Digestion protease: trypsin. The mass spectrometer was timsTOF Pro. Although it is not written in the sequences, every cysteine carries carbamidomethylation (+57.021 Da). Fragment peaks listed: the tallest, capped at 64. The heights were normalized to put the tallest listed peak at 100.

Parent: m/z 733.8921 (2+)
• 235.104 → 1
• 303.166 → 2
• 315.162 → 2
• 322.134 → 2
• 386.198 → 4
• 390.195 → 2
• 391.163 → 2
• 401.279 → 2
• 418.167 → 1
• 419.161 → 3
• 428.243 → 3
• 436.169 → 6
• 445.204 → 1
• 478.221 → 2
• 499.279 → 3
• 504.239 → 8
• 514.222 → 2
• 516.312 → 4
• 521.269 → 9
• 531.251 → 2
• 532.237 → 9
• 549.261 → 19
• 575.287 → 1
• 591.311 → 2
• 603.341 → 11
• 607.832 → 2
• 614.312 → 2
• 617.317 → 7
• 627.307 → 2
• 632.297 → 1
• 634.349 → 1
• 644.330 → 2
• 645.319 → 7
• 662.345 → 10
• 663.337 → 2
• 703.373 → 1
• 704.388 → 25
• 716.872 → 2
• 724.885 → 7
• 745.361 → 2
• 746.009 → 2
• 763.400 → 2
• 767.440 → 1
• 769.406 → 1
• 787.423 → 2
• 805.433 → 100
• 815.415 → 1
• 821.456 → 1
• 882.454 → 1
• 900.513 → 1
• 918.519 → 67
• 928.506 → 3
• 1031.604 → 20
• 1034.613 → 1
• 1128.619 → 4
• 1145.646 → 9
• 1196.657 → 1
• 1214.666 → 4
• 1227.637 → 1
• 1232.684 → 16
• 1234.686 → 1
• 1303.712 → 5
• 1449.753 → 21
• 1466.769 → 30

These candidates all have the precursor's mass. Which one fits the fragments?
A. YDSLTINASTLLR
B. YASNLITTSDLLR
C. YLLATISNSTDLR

B

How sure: 0.99
Fragment ions:
- b2, 235.104
- int SNL, 315.162
- b3, 322.134
- int ASNL, 386.198
- y3, 401.279
- b4-H2O, 418.167
- y4-NH3, 499.279
- y4, 516.312
- a5, 521.269
- b5-H2O, 531.251
- b5-NH3, 532.237
- b5, 549.261
- y5, 603.341
- y11-H2O^2, 607.832
- a6, 634.349
- b6-H2O, 644.330
- b6-NH3, 645.319
- b6, 662.345
- y6, 704.388
- parent-H2O^2, 724.885
- b7, 763.400
- y7-H2O, 787.423
- y7, 805.433
- y8-H2O, 900.513
- y8, 918.519
- y9, 1031.604
- y10-NH3, 1128.619
- y10, 1145.646
- y11-H2O, 1214.666
- y11, 1232.684
- y12, 1303.712
- parent, 1466.769